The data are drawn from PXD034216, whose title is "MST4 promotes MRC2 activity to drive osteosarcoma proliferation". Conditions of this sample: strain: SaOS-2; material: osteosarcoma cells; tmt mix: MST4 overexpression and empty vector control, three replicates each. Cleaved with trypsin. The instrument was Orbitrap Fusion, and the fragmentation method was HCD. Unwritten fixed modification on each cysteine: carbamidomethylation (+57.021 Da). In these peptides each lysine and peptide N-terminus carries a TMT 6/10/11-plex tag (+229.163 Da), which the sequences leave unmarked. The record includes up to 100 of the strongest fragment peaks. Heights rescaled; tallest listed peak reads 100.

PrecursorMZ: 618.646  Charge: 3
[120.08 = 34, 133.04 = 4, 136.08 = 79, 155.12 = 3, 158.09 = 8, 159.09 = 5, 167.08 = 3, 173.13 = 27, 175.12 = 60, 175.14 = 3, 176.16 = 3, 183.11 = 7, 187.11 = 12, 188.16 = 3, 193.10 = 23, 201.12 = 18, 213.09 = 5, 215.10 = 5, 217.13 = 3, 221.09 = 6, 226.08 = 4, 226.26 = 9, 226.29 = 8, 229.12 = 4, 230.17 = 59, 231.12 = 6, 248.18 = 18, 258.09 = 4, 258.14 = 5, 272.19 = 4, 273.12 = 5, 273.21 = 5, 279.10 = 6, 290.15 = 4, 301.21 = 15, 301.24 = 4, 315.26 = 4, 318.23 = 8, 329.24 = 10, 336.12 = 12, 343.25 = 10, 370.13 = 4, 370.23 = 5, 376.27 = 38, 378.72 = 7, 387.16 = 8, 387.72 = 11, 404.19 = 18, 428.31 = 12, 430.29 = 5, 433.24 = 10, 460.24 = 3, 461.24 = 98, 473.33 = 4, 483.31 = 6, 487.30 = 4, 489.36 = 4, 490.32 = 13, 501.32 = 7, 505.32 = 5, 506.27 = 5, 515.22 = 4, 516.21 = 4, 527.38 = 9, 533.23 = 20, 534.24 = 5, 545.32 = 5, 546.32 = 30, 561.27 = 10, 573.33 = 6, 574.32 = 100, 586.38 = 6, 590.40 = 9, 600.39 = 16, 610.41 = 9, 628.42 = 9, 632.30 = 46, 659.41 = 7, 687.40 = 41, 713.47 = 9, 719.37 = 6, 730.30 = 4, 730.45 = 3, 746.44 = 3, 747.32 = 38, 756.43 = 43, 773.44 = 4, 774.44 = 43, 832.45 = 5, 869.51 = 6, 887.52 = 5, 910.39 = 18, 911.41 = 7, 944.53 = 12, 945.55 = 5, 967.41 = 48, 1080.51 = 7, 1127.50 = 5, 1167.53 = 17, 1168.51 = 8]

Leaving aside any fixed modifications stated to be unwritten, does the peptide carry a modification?
No, nothing to report.

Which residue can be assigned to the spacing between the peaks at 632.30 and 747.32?
Delta = 115.02; match: aspartate (D) (residue mass 115.03).

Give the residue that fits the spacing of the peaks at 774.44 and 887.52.
With a residue mass of 113.08, leucine or isoleucine (L/I) matches the gap of 113.08.

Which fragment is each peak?
- y1, 175.12
- y2, 290.15
- y3, 404.19
- y4, 533.23
- y5, 632.30
- y6, 747.32
- y7, 910.39
- y8, 967.41
- y9, 1080.51
- y10, 1167.53
- b1, 301.21
- b2, 461.24
- b3, 574.32
- b4, 687.40
- b5, 774.44
- b6, 887.52
- b7, 944.53
- y1-NH3, 158.09
- y2-NH3, 273.12
- y3-NH3, 387.16
- y4-H2O, 515.22
- y4-NH3, 516.21
- y6-NH3, 730.30
- b5-H2O, 756.43
- b6-H2O, 869.51
- a1, 273.21
- a2, 433.24
- a3, 546.32
- a4, 659.41
- a5, 746.44
- IS-CO internal, 173.13
- IS-H2O internal, 183.11
- DV-CO internal, 187.11
- GY-CO internal, 193.10
- IS internal, 201.12
- DV internal, 215.10
- GY internal, 221.09
- VE internal, 229.12
- SLG internal, 258.14
- YD internal, 279.10
- GYD internal, 336.12
- immonium C(cam), 133.04
- immonium Y, 136.08
- whole tag, 230.17

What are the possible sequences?
ACLISLGYDVENDR 0.99